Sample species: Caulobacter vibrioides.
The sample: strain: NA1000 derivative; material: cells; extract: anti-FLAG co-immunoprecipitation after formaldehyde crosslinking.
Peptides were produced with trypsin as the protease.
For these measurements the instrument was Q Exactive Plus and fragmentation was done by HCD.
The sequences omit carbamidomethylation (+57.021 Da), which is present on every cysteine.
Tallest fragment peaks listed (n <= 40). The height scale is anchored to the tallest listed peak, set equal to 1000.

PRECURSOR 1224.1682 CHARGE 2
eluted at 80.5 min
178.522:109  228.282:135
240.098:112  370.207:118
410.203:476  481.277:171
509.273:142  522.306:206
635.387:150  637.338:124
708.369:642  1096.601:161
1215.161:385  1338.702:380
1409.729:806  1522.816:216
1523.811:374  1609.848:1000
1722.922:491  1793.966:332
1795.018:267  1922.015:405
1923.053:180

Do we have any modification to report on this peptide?
The answer is no.

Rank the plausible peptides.
QQLGVQALSIANQSSSSILSLFR
How sure: firm, 99%
Also possible: none in contention

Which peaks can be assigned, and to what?
1609.848: y(15), 1409.729: y(13), 708.369: b(7)-NH3, 1722.922: y(16), 410.203: b(4)-NH3, 1922.015: y(18), 1215.161: parent-H2O++, 1338.702: y(12), 1523.811: y(14) isotope, 1793.966: y(17), 1522.816: y(14), 522.306: y(4), 1096.601: y(10), 635.387: y(5), 509.273: b(5)-NH3, 637.338: b(6)-NH3, 370.207: b(3), 240.098: b(2)-NH3

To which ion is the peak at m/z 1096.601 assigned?
The peak at m/z 1096.601 is y(10): the last 10 residues (SSSSILSLFR), charge 1+.

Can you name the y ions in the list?
y4, y5, y10, y12, y13, y14, y15, y16, y17 and y18.